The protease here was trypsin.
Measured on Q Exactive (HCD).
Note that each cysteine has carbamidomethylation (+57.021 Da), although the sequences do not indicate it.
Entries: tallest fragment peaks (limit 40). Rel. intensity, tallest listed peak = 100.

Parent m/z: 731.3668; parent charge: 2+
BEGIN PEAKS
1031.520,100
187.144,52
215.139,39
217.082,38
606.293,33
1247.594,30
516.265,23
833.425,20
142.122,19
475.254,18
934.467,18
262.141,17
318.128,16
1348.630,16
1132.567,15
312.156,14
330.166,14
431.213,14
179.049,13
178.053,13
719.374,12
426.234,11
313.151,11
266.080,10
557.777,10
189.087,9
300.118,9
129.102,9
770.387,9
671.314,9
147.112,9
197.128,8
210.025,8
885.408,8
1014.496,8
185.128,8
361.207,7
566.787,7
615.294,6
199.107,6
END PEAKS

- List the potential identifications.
  ITDTPTNIMNVDK
Est. probability: 99%

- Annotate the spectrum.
  y1 (147.112), y2 (262.141), y3 (361.207), y4 (475.254), y5 (606.293), y6 (719.374), y7 (833.425), y8 (934.467), y9 (1031.520), y9^2 (516.265), y10 (1132.567), y10^2 (566.787), y11 (1247.594), y12 (1348.630), b2 (215.139), b3 (330.166), b4 (431.213), y1-18 (129.102), y9-17 (1014.496), y10-18^2 (557.777), y11-18^2 (615.294), b2-18 (197.128), b3-18 (312.156), a2 (187.144), TD-28 internal (189.087), TP internal (199.107), TD internal (217.082), TDT-18 internal (300.118), PTN internal (313.151), TDT internal (318.128), PTNI internal (426.234), PTNIMN internal (671.314)

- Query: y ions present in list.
  y1, y2, y3, y4, y5, y6, y7, y8, y9, y10, y11 and y12.

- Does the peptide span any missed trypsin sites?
  Count: 0.